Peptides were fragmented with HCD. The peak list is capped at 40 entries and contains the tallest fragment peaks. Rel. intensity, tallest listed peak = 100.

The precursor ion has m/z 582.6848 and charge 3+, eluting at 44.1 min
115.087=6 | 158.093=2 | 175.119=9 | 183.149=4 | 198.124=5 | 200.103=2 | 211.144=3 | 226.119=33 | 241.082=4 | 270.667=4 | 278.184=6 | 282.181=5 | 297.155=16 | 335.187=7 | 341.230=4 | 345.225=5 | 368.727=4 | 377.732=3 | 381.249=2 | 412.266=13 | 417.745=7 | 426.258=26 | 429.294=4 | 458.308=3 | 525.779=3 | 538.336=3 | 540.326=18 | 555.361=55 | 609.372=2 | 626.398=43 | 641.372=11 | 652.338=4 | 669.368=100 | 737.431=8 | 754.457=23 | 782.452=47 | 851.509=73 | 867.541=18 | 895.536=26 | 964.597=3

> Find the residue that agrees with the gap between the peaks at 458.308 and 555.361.
The gap comes to 97.053. The residue that fits is proline (P), residue mass 97.053.

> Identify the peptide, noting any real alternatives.
RALAQEILPQAPIAVR
Posterior probability: 99%

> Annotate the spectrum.
| m/z | ion |
|---|---|
| 158.09 | y1-NH3 |
| 175.12 | y1 |
| 183.15 | int(LP-CO) |
| 198.12 | b4-NH3 2+ |
| 200.10 | int(AQ) |
| 211.14 | int(LP) |
| 226.12 | int(PQ) |
| 270.67 | b5 2+ |
| 278.18 | y5 2+ |
| 282.18 | int(API) |
| 297.16 | int(PQA) |
| 335.19 | b6 2+ |
| 341.23 | b3 |
| 345.23 | y3 |
| 377.73 | y7 2+ |
| 381.25 | int(PIAV) |
| 412.27 | b4 |
| 417.75 | y8-NH3 2+ |
| 426.26 | y8 2+ |
| 458.31 | y4 |
| 538.34 | y5-NH3 |
| 540.33 | b5 |
| 555.36 | y5 |
| 609.37 | y6-NH3 |
| 626.40 | y6 |
| 641.37 | a6 |
| 652.34 | b6-NH3 |
| 669.37 | b6 |
| 737.43 | y7-NH3 |
| 754.46 | y7 |
| 782.45 | b7 |
| 851.51 | y8 |
| 867.54 | a8 |
| 895.54 | b8 |
| 964.60 | y9 |

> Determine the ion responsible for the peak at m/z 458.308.
That's y4 at m/z 458.308, in other words the last 4 residues (IAVR), charge 1+.

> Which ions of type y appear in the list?
y1, y3, y4, y5, y6, y7, y8 and y9.